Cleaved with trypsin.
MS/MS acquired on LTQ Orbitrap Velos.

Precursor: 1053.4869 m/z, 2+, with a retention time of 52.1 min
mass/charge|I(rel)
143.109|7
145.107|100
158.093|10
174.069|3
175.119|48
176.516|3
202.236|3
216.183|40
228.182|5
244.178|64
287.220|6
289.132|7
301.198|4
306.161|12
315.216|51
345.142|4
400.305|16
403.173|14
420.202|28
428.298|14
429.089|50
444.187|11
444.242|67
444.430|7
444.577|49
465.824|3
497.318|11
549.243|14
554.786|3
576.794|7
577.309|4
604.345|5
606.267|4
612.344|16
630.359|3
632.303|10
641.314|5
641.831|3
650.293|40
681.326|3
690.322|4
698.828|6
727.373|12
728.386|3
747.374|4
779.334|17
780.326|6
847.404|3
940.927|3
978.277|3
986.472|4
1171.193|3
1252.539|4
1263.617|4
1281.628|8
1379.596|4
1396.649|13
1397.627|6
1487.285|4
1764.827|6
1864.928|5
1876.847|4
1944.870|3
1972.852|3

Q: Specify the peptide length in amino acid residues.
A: Length: 15 residues.

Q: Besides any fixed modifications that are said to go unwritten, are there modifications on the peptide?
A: Yes. On the peptide: an iTRAQ 4-plex tag on the N-terminus, phosphorylation on S4 and an iTRAQ 4-plex tag on K9.

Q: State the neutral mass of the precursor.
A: By the relation M = (m/z − 1.00728) × 2, M is 2104.959 Da.

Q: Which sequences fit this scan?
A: [+144.1021]-VALS[+79.9663]DDETK[+144.1021]ETENMR (99%)

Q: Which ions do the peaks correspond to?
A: [(145.11, "tag ion"), (158.09, "y1-17"), (175.12, "y1"), (216.18, "a1"), (244.18, "b1"), (287.22, "a2"), (289.13, "y2-17"), (306.16, "y2"), (315.22, "b2"), (345.14, "int TEN"), (400.31, "a3"), (403.17, "y3-17"), (420.20, "y3"), (428.30, "b3"), (497.32, "b4-98"), (549.24, "y4"), (576.79, "y8^2"), (604.35, "int TK[+144.1021]ET"), (612.34, "b5-98"), (641.31, "y9^2"), (650.29, "y5"), (698.83, "y10^2"), (727.37, "b6-98"), (728.39, "b6-98+i"), (779.33, "y6"), (780.33, "y6+i"), (1263.62, "y9-18"), (1281.63, "y9"), (1396.65, "y10"), (1764.83, "y14-98")]

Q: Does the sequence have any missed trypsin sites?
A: No cut occurred after K9, so the count is 1.